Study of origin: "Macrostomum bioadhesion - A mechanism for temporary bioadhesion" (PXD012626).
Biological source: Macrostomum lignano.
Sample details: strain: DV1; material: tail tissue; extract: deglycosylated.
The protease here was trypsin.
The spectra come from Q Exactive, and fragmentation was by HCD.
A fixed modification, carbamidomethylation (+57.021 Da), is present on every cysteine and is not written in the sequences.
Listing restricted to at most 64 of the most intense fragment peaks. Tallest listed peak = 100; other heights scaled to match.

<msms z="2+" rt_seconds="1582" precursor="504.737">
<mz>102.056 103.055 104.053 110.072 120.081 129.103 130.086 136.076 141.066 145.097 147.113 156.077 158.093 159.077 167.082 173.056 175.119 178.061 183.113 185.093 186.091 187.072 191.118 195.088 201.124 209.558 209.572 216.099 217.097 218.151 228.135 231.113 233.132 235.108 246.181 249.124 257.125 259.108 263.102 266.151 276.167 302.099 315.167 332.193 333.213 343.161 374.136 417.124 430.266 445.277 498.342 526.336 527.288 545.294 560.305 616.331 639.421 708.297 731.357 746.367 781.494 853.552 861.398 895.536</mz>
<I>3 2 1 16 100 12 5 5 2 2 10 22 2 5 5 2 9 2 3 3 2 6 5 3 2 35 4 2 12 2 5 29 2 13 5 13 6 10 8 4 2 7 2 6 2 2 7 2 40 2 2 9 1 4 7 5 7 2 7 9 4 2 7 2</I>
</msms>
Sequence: FDGEDLNAK
Confidence: 0.99
Also possible: nothing close
Formula: C43H65N11O17
Calculated mass: 1007.4560 Da
Neutral mass: 1007.459 Da
Stretches of unproven order: G3-E4
Matched peaks:
imm. E 102.056
imm. F 120.081
y1-H2O 129.103
y1-NH3 130.086
y1 147.113
y2-NH3 201.124
y2 218.151
a2 235.108
b2 263.102
int DGE 302.099
y3-NH3 315.167
y3 332.193
int DLN 343.161
int DGED 417.124
y4 445.277
y5 560.305
y7 746.367
y8 861.398
Probable co-eluting peptide: EFDADPSVK, 2+, precursor 504.24. Ions: y2 246.181, y3 333.213, y4 430.266, y5 545.294, y6 616.331, y7 731.357